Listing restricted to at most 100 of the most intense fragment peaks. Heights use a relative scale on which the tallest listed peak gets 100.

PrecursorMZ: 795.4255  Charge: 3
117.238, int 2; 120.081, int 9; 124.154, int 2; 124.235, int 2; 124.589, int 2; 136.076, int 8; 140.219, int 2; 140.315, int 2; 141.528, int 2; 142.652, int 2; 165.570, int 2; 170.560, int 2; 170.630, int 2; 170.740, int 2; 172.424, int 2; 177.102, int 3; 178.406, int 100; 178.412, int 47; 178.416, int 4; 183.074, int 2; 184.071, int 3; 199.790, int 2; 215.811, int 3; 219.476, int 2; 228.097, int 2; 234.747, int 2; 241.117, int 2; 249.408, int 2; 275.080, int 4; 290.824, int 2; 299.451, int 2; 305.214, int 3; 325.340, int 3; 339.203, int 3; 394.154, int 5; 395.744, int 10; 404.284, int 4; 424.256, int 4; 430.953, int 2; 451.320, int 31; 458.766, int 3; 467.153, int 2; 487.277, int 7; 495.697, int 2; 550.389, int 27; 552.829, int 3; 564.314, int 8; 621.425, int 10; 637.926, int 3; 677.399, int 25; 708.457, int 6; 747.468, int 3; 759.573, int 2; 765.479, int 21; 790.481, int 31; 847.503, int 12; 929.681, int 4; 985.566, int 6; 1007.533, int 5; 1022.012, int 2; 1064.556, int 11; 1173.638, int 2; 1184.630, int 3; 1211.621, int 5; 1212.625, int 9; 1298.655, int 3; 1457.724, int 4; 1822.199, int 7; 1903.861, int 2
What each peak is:
| m/z | ion |
|---|---|
| 120.08 | F immonium |
| 136.08 | Y immonium |
| 275.08 | internal-GC[+57.0215]G |
| 305.21 | intact tag |
| 404.28 | b1 |
| 451.32 | y1 |
| 550.39 | y2 |
| 564.31 | b2 |
| 621.43 | y3 |
| 677.40 | b3 |
| 708.46 | y4 |
| 747.47 | y5-H2O |
| 765.48 | y5 |
| 790.48 | b4 |
| 847.50 | b5 |
| 985.57 | y7 |
| 1007.53 | b6 |
| 1064.56 | b7 |
| 1173.64 | y9 |
| 1211.62 | b8 |
| 1298.66 | b9 |
Candidate: [+304.2071]-VC[+57.0215]LIGC[+57.0215]GFSTGYGSAVK[+304.2071] (0.99)
Modifications: a TMTpro tag on the N-terminus, carbamidomethylation on C2, carbamidomethylation on C6 and a TMTpro tag on K17
Chemical formula: C93[13C]14H172N22[15N]4O30S2
Error: +0.9 ppm
Intensity explained: 45%
Bonds covered: 15 of 16
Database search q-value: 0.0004
Protein: Alcohol dehydrogenase 1C (ADH1C, P00326)
Protein positions: 170-186
Species: Homo sapiens
Neutral mass: 2383.255 Da
Order not shown by the fragments: G11-Y12

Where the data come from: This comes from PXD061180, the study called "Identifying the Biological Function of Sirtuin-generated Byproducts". The analysed material came from Homo sapiens. Enzymatic digestion was performed using trypsin. The spectra come from Orbitrap Fusion Lumos, and fragmentation was by HCD.